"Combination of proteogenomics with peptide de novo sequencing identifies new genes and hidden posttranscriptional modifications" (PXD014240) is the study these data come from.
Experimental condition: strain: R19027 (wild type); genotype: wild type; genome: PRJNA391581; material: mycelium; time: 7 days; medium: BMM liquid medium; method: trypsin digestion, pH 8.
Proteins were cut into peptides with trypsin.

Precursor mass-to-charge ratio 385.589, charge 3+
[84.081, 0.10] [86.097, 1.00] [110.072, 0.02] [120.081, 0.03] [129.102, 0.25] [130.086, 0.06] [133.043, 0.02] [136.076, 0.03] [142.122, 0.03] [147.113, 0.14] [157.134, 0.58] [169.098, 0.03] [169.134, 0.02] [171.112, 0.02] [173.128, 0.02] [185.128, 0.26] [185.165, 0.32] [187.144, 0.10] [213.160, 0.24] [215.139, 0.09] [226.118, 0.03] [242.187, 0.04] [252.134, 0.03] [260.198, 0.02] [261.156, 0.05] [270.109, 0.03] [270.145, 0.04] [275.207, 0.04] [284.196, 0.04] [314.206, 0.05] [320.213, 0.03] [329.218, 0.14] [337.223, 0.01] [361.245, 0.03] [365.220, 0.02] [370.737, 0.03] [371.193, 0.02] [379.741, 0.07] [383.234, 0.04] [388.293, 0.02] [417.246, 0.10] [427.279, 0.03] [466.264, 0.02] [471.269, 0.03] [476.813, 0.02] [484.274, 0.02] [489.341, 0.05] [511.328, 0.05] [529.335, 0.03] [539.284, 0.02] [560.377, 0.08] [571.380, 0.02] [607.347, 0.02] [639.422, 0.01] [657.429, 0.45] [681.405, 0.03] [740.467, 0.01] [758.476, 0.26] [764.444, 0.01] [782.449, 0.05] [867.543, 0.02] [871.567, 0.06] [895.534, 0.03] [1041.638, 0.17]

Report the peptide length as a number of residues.
The peptide has 11 residues.

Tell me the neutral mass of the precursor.
It is 1153.745 Da, since (m/z − 1.00728) × 3 gives that value.

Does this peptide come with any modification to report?
None.

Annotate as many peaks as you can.
147.113 [y1], 275.207 [y2], 388.293 [y3], 489.341 [y4], 560.377 [y5], 657.429 [y6], 329.218 [y6++], 758.476 [y7], 379.741 [y7++], 871.567 [y8], 185.128 [b2], 284.196 [b3], 129.102 [y1-H2O], 130.086 [y1-NH3], 639.422 [y6-H2O], 320.213 [y6-H2O++], 740.467 [y7-H2O], 370.737 [y7-H2O++], 427.279 [y8-H2O++], 476.813 [y9-H2O++], 157.134 [a2], 169.098 [internal PA], 185.165 [internal LV-CO], 187.144 [internal LT-CO], 213.160 [internal LV], 215.139 [internal LT], 242.187 [internal LK], 252.134 [internal TPA-H2O], 270.145 [internal TPA], 314.206 [internal VLT], 371.193 [internal TPAT], 84.081 [immonium K-NH3], 86.097 [immonium L/I]

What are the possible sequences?
ALVLTPATLKK
Conf.: 0.99